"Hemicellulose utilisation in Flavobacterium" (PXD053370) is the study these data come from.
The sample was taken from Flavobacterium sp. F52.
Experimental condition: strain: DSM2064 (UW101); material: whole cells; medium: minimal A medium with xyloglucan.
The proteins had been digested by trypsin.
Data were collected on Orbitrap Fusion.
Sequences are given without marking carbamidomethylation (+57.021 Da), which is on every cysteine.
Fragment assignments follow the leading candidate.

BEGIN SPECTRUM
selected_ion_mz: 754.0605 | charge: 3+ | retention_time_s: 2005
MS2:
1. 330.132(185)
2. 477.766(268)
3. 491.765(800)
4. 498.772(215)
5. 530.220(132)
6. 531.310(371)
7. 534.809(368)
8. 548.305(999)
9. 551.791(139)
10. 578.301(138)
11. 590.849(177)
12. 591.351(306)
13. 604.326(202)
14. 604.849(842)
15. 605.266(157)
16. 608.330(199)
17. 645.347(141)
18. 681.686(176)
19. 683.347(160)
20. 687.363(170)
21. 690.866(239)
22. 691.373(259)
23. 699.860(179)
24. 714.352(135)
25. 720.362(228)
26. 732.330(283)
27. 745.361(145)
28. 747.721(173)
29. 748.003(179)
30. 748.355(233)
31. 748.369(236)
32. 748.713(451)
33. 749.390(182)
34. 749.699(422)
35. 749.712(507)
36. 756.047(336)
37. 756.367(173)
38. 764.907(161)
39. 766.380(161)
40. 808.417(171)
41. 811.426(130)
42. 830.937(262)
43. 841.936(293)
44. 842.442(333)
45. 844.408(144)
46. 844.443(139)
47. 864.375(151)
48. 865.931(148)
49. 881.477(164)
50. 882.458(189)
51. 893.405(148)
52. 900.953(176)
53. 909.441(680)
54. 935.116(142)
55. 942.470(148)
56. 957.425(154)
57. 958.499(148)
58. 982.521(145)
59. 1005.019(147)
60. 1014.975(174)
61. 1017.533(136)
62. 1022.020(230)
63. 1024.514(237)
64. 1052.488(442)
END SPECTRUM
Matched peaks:
- y5, 531.310
- y10, 1052.488
- y14 2+, 764.907
- y16 2+ +PG, 841.936
- y19 2+ +NNH, 1024.514
- y19 3+, 683.347
- b5, 578.301
- b9, 982.521
- b9 2+, 491.765
- b10 2+ +L, 548.305
- b11 2+ +I, 604.849
- b13 2+ +GD, 690.866
- b17 2+, 900.953
- b19 2+ +IE, 1022.020
- b13 2+ isotope, 691.373
- y16 2+ isotope, 842.442
Best match: LVNNHPGLHLIGDFSN(deam)AIEAK (confidence 70%)